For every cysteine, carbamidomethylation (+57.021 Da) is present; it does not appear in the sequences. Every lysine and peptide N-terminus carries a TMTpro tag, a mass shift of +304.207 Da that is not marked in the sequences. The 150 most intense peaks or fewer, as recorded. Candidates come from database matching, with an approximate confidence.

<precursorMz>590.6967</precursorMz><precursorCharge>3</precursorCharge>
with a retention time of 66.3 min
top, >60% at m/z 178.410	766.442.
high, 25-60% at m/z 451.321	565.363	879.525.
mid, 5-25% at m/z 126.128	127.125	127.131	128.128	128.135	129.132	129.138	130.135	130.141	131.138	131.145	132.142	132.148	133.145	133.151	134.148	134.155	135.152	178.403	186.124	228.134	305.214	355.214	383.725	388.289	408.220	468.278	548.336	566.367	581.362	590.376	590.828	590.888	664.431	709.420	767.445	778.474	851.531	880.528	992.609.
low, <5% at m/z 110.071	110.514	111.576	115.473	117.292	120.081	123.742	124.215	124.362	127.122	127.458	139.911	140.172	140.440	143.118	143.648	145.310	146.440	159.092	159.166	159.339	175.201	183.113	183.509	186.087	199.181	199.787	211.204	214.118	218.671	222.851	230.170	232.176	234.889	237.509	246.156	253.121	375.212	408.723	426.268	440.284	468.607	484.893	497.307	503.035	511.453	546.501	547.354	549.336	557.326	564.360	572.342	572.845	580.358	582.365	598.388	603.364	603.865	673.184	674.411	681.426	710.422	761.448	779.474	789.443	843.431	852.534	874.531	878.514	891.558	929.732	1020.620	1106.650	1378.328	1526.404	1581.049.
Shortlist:
1. YIQGILNVNK	0.99
Modified residues: only the fixed ones
Elemental formula: C69[13C]14H138N16[15N]4O21
Calculated monoisotopic mass: 1769.0697 Da
Error: -0.8 ppm
Matched intensity: 66%
Cleavages seen: 9 of 9
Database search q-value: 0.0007
Source protein: DIS3-like exonuclease 1 (DIS3L, Q8TF46)
Protein positions: 243-252
Neutral mass: 1769.068 Da
Order not fixed by the main ion series: none
What each peak is: y1 451.321, y2 565.363, y3 664.431, y4 778.474, y5 891.558, b1 468.278, b2 581.362, b3 709.420, b4 766.442, b5 879.525, b6 992.609, b7 1106.650, y2-H2O 547.354, y2-NH3 548.336, y4-NH3 761.448, y5-NH3 874.531, a1 440.284, a3 681.426, a5 851.531, int QG 186.087, int NV-CO 186.124, int NV 214.118, int LN 228.134, intact tag 305.214, reporter 126.128, reporter 127.122, reporter 127.125, reporter 127.131, reporter 128.128, reporter 128.135, reporter 129.132, reporter 129.138, reporter 130.135, reporter 130.141, reporter 131.138, reporter 131.145, reporter 132.142, reporter 132.148, reporter 133.145, reporter 133.151, reporter 134.148, reporter 134.155, reporter 135.152, y2-NH3 13C 549.336, y2 13C 566.367, b2 13C 582.365, b3 13C 710.422, b4 13C 767.445, y4 13C 779.474, a5 13C 852.534, b5 13C 880.528

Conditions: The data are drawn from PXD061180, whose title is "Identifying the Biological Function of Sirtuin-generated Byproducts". The sample under study is from Homo sapiens. Recorded for this sample: strain: HCT116; material: cell lysate; extract: soluble fraction after 48-58 °C heat gradient; multiplexed treatments: water control, O-acetyl-ADP-ribose, ADP-ribose, nicotinamide, NAD, AMP (1 mM each). The enzyme used for digestion was trypsin. Fragment spectra were generated by HCD and measured on Orbitrap Fusion Lumos.